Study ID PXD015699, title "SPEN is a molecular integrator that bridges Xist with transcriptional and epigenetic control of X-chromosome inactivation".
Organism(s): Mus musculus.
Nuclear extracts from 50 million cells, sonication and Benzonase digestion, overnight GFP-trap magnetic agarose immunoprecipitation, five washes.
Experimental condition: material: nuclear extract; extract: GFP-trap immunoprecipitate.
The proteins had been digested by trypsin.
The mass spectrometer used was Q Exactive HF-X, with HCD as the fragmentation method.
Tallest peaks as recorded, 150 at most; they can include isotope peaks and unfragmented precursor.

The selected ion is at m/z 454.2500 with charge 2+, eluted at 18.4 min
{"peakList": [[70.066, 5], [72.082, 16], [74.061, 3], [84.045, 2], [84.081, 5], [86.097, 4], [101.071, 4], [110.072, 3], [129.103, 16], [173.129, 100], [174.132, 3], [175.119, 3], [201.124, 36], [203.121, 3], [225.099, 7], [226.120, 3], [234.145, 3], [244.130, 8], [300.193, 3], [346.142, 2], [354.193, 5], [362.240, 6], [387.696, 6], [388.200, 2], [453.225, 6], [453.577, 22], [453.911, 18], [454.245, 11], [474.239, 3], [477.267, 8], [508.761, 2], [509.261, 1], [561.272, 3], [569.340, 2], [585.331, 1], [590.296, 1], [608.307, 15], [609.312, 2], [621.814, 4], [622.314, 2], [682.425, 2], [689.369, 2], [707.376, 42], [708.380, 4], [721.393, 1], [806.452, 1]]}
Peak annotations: [(72.082, "imm. V"), (74.061, "a1"), (84.081, "imm. K-NH3"), (129.103, "y1-H2O"), (173.129, "a2"), (174.132, "a2 isotope"), (201.124, "b2"), (234.145, "y2"), (244.130, "internal DK"), (300.193, "b3"), (346.142, "internal VMD"), (354.193, "y6 2+"), (362.240, "y3"), (474.239, "internal VMDK"), (477.267, "y4"), (590.296, "y5-H2O"), (608.307, "y5"), (609.312, "y5 isotope"), (689.369, "y6-H2O"), (707.376, "y6"), (708.380, "y6 isotope"), (806.452, "y7")]
Matches:
1) TVVMDKSK (99%)
Share of listed intensity explained: 71% | Bonds covered: 6 of 7 | Measured neutral mass: 906.485 Da | Order not shown by the fragments: S7-K8